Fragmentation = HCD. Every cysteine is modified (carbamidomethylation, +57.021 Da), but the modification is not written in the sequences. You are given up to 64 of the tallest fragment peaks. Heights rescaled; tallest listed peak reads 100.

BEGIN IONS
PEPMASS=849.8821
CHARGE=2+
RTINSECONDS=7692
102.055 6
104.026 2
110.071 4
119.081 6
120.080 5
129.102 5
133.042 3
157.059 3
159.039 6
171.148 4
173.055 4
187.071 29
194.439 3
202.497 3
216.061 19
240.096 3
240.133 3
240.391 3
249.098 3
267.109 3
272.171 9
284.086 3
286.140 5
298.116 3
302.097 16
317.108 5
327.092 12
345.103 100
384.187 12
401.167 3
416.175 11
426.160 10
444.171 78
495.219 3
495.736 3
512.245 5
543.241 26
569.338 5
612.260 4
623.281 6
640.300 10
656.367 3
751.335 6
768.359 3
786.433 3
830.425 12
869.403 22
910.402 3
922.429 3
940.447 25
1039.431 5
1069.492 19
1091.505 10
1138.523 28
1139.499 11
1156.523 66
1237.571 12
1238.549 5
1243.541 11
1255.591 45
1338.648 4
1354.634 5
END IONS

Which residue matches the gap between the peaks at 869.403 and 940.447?
They sit 71.044 apart, and that matches alanine (A) (residue mass 71.037).

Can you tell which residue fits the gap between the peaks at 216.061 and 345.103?
The gap equals 129.042 and corresponds to glutamate (E), which has a residue mass of 129.043.

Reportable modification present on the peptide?
Yes, the peptide carries carbamylation on the N-terminus.

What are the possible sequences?
  [Carbamyl]-DGEVVSEATQQQHEV (very high)

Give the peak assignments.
{"imm(E)": 102.055, "imm(H)": 110.071, "b1": 159.039, "int GE": 187.071, "b2": 216.061, "int HE-H2O": 249.098, "int HE": 267.109, "int GEV": 286.140, "a3": 317.108, "b3-H2O": 327.092, "b3": 345.103, "y3": 384.187, "a4": 416.175, "b4-H2O": 426.160, "b4": 444.171, "y4-NH3": 495.219, "y4": 512.245, "b5": 543.241, "b6-H2O": 612.260, "y5-NH3": 623.281, "y5": 640.300, "y6-NH3": 751.335, "y6": 768.359, "y7": 869.403, "y8-H2O": 922.429, "y8": 940.447, "y9": 1069.492, "y10-H2O": 1138.523, "y10-NH3": 1139.499, "y10": 1156.523, "y11-H2O": 1237.571, "y11-NH3": 1238.549, "y11": 1255.591}

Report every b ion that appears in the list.
b1, b2, b3, b4 and b5.